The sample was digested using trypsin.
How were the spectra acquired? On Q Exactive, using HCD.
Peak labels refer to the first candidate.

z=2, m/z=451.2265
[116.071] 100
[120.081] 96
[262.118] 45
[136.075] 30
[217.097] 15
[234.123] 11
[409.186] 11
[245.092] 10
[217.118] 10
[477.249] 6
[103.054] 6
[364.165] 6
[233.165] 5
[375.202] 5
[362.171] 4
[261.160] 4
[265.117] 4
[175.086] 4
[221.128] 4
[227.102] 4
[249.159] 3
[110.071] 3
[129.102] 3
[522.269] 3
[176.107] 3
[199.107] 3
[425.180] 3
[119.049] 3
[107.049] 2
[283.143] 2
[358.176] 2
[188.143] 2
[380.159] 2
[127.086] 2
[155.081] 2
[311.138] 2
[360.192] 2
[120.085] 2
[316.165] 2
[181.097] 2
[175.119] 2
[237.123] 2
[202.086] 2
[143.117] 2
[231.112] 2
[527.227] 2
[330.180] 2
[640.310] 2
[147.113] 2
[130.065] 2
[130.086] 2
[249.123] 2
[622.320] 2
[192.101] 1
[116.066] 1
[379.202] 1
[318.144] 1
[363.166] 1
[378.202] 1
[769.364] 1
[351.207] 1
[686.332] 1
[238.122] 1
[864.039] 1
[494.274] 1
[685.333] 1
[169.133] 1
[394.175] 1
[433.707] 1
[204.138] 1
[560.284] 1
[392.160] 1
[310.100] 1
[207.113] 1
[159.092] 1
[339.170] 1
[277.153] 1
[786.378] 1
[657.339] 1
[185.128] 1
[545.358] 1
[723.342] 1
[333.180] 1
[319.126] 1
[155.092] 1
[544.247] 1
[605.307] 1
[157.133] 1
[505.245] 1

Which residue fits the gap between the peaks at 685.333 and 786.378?
The gap equals 101.045 and corresponds to threonine (T), which has a residue mass of 101.048.

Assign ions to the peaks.
y1+: 116.071
F immonium: 120.081
b2+: 262.118
Y immonium: 136.075
a2+: 234.123
b3+: 409.186
b2-NH3+: 245.092
y2+: 217.118
FL-CO internal: 233.165
NFL internal: 375.202
y3-H2O+: 362.171
FL internal: 261.160
YT internal: 265.117
LY-CO internal: 249.159
b4+: 522.269
y2-H2O+: 199.107
LYT-H2O internal: 360.192
YT-CO internal: 237.123
y5-H2O+: 622.320
LYT internal: 378.202
a4+: 494.274
b5+: 685.333
b3-NH3+: 392.160
LY internal: 277.153
b6+: 786.378
a5+: 657.339
b4-NH3+: 505.245

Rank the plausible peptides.
FNFLYTP
Match confidence: high, 90%

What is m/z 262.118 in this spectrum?
The signal at m/z 262.118 corresponds to b2+, namely the first 2 residues (FN), charge 1+.

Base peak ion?
m/z 116.071 is identified as y1+, representing the last residue (P), charge 1+.